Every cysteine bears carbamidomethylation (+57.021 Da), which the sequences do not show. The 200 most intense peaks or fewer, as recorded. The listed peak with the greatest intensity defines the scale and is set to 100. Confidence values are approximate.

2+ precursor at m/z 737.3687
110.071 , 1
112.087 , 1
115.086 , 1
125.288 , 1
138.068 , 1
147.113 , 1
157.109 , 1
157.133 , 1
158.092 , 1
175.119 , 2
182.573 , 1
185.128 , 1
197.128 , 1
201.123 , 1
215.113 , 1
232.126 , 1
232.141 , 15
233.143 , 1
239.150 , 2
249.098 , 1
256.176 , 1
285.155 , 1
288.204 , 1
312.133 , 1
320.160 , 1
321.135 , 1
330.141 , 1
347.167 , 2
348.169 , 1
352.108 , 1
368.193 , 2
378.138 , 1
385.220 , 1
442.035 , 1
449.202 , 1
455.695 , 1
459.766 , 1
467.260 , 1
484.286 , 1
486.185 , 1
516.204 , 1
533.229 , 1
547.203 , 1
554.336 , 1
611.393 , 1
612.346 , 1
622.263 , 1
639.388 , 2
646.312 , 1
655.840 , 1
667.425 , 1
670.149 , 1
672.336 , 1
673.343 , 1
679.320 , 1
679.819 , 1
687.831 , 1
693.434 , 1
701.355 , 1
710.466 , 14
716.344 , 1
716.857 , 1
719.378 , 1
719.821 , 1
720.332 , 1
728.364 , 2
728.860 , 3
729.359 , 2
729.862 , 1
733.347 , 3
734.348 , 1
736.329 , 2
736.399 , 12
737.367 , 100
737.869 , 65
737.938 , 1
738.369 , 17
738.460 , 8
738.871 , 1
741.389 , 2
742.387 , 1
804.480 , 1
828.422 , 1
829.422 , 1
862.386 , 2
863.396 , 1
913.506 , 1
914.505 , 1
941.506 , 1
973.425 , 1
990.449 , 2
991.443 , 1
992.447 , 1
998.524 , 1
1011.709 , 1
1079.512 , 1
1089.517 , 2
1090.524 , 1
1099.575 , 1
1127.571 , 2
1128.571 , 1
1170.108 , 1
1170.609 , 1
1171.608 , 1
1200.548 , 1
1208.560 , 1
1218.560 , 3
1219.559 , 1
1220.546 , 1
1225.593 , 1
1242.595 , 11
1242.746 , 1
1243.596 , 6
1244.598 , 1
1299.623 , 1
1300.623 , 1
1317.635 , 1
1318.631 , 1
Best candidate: VREVQESLGEDGR 99%
Modifications: none | Chemical formula: C59H100N20O24 | Calculated monoisotopic mass: 1472.7219 Da | Matched intensity: 81% | Bonds covered: 12 of 12 | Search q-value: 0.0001 | Protein match: Phosphoglucosamine mutase (glmM, A0A857DJG1) | Species: Dehalobacter restrictus | Order taken from the database: none
Peak identities: 112.087 imm. R-NH3, 157.109 y1-H2O, 158.092 y1-NH3, 175.119 y1, 201.123 int(SL), 215.113 y2-NH3, 232.141 y2, 233.143 y2 isotope, 239.150 b2-NH3, 256.176 b2, 330.141 y3-NH3, 347.167 y3, 348.169 y3 isotope, 368.193 b3-NH3, 385.220 b3, 467.260 b4-NH3, 484.286 b4, 516.204 y5-NH3, 533.229 y5, 612.346 b5, 646.312 y6, 679.320 y12-NH3++, 679.819 y12-NH3++ isotope, 687.831 y12++, 728.364 prec-H2O++, 728.860 prec-NH3++, 729.359 prec-NH3++ isotope, 729.862 prec-NH3++ 2nd isotope, 733.347 y7, 734.348 y7 isotope, 737.367 prec++, 737.869 prec++ isotope, 738.369 prec++ 2nd isotope, 738.871 prec++ 3rd isotope, 741.389 b6, 742.387 b6 isotope, 828.422 b7, 829.422 b7 isotope, 862.386 y8, 863.396 y8 isotope, 913.506 a8, 914.505 a8 isotope, 941.506 b8, 973.425 y9-NH3, 990.449 y9, 998.524 b9, 1089.517 y10, 1090.524 y10 isotope, 1099.575 a10, 1127.571 b10, 1128.571 b10 isotope, 1200.548 y11-H2O, 1218.560 y11, 1219.559 y11 isotope, 1242.595 b11, 1243.596 b11 isotope, 1244.598 b11 2nd isotope, 1299.623 b12, 1300.623 b12 isotope

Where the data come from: This sample is of Dehalobacter restrictus origin. The sample was digested using trypsin. The instrument was Orbitrap Exploris 480, and the fragmentation method was HCD.